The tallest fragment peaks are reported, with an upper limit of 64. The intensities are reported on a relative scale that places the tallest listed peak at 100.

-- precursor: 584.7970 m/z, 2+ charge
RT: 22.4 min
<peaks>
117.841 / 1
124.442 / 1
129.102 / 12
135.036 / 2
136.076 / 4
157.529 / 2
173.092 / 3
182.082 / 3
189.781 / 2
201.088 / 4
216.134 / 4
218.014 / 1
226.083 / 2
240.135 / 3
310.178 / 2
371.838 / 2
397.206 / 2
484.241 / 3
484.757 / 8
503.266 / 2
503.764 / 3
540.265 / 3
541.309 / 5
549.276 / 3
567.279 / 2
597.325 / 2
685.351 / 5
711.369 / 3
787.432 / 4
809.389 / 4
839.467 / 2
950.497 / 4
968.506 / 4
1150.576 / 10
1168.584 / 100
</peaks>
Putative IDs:
1) AEEKNISSKY 0.99
Chemical formula: C50H81N13O19 | Theoretical neutral mass: 1167.5772 Da | Mass error: +1.9 ppm | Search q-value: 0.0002 | Species: Homo sapiens | Order taken from the database: none
Fragment assignments:
- imm(Y), 136.076
- a2, 173.092
- y1, 182.082
- b2, 201.088
- y2, 310.178
- y3, 397.206
- y4, 484.241
- y8²⁺, 484.757
- y9²⁺, 549.276
- y5, 597.325
- b6, 685.351
- y6, 711.369
- y7, 839.467
- y8-H2O, 950.497
- y8, 968.506
- prec, 1168.584

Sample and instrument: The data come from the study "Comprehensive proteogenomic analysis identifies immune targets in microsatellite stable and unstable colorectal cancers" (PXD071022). Sampled organism(s): Homo sapiens. Sample details: material: primary tumor tissue (colon); clinical group: colorectal signet ring cell carcinoma; extract: HLA class I peptides (W6/32 immunoprecipitation). The workflow contained no protease digestion step. Instrument: Orbitrap Ascend.